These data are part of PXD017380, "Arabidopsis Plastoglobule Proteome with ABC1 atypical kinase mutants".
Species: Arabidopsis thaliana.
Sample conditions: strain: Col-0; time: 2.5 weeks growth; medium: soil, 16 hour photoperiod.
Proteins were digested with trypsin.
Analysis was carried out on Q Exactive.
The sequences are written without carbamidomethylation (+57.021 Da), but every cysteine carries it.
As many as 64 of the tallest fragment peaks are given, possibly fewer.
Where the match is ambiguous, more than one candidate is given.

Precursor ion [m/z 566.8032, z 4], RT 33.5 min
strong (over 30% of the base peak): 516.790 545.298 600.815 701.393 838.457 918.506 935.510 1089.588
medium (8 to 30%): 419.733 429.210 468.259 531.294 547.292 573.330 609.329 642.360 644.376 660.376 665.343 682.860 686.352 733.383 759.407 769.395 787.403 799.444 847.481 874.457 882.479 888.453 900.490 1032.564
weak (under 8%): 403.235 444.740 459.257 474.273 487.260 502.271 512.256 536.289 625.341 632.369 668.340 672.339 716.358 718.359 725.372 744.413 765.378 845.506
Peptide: (fo)-IPPAYTKTFQGPPHGIQVER
Confidence: 0.45
Other possibilities: IPPAYTK(fo)TFQGPPHGIQVER 0.20; IPPAYT(fo)KTFQGPPHGIQVER 0.15
Explained peaks (first sequence):
935.510,y8
600.815,y11-NH3²⁺
701.393,y6
545.298,y10²⁺
516.790,y9²⁺
1089.588,y10
838.457,y7
1032.564,y9
682.860,y12²⁺
733.383,y13²⁺
882.479,b8-H2O
900.490,b8
531.294,y4
419.733,y7²⁺
468.259,y8²⁺
799.444,b7
665.343,b12²⁺
644.376,y5
609.329,y11²⁺
459.257,y8-H2O²⁺
403.235,y3
536.289,y10-H2O²⁺